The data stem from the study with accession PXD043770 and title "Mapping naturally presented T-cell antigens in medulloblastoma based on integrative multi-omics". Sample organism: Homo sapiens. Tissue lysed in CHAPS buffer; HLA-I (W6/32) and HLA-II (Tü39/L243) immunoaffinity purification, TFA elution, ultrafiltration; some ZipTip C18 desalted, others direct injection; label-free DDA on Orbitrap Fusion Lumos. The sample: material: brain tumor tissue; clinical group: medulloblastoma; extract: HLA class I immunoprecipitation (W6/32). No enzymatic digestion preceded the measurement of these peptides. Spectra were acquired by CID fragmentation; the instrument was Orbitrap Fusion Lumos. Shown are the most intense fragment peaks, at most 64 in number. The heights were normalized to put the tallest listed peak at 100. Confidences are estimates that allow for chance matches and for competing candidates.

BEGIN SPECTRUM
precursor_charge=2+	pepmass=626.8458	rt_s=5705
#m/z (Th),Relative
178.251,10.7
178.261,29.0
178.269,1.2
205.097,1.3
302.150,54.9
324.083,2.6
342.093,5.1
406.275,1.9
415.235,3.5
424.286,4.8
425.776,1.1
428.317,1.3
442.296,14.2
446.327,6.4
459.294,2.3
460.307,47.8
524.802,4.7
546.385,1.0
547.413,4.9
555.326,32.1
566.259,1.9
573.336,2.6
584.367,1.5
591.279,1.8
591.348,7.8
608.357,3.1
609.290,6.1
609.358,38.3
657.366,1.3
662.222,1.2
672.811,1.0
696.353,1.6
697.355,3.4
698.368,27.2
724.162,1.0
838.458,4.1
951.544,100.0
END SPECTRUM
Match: DVRALPWLPW 90%
Modified residues: none
Monoisotopic mass: 1251.6764 Da
Explained intensity: 52%
Source protein: Cathepsin O (CTSO, P43234)
Location: 2-11
Protein's organism: Homo sapiens
Order taken from the database: D1-L5, P6-W7
Peak annotations: 951.544 = b(8); 302.150 = y(2); 555.326 = b(5); 698.368 = y(5); 524.802 = b(9)^2; 838.458 = b(7); 415.235 = y(3); 205.097 = y(1)